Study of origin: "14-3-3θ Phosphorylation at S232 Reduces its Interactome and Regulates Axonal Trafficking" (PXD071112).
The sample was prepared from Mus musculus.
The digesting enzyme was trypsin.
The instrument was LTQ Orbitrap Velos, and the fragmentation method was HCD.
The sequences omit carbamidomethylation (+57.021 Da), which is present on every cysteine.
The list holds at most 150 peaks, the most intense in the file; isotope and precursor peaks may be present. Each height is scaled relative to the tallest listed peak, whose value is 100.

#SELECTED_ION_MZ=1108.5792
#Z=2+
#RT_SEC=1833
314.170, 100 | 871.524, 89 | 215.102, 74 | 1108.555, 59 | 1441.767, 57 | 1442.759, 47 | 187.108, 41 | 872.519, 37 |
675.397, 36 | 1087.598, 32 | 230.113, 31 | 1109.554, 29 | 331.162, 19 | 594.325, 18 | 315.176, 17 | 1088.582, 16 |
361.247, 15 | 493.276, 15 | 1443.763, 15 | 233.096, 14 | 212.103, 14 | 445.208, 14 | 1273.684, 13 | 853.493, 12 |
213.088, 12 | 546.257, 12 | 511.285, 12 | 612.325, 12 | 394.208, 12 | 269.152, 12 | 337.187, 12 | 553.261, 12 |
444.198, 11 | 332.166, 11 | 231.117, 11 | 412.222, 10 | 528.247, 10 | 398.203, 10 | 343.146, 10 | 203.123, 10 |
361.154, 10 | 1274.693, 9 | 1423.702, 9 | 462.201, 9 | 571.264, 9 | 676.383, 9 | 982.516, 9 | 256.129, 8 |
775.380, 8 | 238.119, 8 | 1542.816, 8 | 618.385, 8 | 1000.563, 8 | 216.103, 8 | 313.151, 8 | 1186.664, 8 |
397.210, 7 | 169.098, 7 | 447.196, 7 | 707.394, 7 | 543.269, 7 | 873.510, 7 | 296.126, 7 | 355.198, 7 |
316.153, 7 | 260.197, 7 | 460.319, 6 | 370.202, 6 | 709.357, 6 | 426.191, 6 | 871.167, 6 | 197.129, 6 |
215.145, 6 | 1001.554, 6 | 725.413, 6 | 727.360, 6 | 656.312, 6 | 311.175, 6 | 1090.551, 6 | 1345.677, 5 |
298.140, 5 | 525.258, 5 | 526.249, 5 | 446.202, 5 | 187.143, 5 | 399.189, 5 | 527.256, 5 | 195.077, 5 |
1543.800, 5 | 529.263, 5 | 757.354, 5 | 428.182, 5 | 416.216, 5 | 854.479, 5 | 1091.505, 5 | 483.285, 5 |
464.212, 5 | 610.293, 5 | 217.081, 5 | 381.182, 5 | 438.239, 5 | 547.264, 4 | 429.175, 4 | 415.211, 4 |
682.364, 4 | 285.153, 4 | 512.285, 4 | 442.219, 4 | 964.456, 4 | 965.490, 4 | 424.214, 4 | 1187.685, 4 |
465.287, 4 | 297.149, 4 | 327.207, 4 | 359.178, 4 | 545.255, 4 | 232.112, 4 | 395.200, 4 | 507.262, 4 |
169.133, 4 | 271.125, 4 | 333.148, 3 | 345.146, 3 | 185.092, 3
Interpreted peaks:
m/z 260.197: y2 +IK
m/z 361.247: y3 +T
m/z 460.319: y4 +V
m/z 618.385: y6 +GT
m/z 675.397: y7 +G
m/z 871.524: y9 +PV
m/z 1000.563: y10 +E
m/z 1087.598: y11 +S
m/z 1186.664: y12 +V
m/z 1273.684: y13 +S
m/z 1441.767: y15 +PA
m/z 1542.816: y16 +T
m/z 215.102: b2 +DV
m/z 314.170: b3 +V
m/z 445.208: b4 +M
m/z 546.257: b5 +T
m/z 775.380: b7 +QT
m/z 854.479: y9-NH3
m/z 528.247: b5-H2O
m/z 656.312: b6-H2O
m/z 757.354: b7-H2O
m/z 187.108: a2
m/z 169.098: int. PA
m/z 169.133: int. PV-CO
m/z 197.129: int. PV
m/z 203.123: int. VM-CO
m/z 212.103: int. TQ-H2O
m/z 217.081: int. SE
m/z 230.113: int. TQ
m/z 231.117: int. VM
m/z 233.096: int. MT
m/z 238.119: int. PAS-H2O
m/z 256.129: int. PAS
m/z 313.151: int. TQT-H2O
m/z 331.162: int. TQT
m/z 332.166: int. VMT
m/z 355.198: int. PASV
m/z 361.154: int. MTQ
m/z 398.203: int. QTPA
m/z 462.201: int. MTQT
m/z 511.285: int. PVGGTV
m/z 315.176: b3 13C
m/z 512.285: int. PVGGTV 13C
m/z 547.264: b5 13C
m/z 1274.693: y13 13C
m/z 1442.759: y15 13C
m/z 1443.763: y15 13C2
Interpretation: DVVMTQTPASVSEPVGGTVTIK (almost certain)
Modifications: none
Molecular formula: C95H162N24O34S
Theoretical neutral mass: 2215.1406 Da
Mass error: +1.5 ppm
Bonds covered: 16 of 21
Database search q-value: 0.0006